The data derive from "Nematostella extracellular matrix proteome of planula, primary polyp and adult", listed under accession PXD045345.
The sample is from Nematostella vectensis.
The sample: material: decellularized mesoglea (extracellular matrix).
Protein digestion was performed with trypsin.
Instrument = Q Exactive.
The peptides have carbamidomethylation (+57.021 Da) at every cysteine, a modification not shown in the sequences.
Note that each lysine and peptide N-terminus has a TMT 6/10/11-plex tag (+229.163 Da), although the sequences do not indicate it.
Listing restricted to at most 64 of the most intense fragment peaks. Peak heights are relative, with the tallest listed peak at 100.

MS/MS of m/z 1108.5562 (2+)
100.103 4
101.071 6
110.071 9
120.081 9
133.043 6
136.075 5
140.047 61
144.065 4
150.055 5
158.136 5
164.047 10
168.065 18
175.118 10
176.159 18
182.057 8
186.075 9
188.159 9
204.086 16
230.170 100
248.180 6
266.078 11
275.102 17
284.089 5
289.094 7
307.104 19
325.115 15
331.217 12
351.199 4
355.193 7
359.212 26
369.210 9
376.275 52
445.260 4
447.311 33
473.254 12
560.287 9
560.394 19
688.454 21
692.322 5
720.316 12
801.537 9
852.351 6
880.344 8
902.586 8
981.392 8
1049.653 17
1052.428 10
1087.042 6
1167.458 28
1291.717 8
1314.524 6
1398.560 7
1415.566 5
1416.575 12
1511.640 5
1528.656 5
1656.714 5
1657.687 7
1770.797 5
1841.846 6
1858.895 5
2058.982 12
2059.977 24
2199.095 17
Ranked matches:
* ENSCCTADFTIQLAK [99%]
Modifications: only the fixed ones; Source protein: Folate receptor-like domain-containing protein (NEMVEDRAFT_v1g237742, A7REX3); Residues the ladder does not order: none
Ions assigned:
mz,ion
101.071,Q immonium
120.081,F immonium
133.043,C(cam) immonium
230.170,whole tag
331.217,a1
359.212,b1
376.275,y1
445.260,a2
447.311,y2
473.254,b2
560.287,b3
560.394,y3
688.454,y4
692.322,a4
720.316,b4
801.537,y5
852.351,a5
880.344,b5
902.586,y6
981.392,b6
1049.653,y7
1052.428,b7
1167.458,b8
1314.524,b9
1415.566,b10
1511.640,b11-NH3
1528.656,b11
1656.714,b12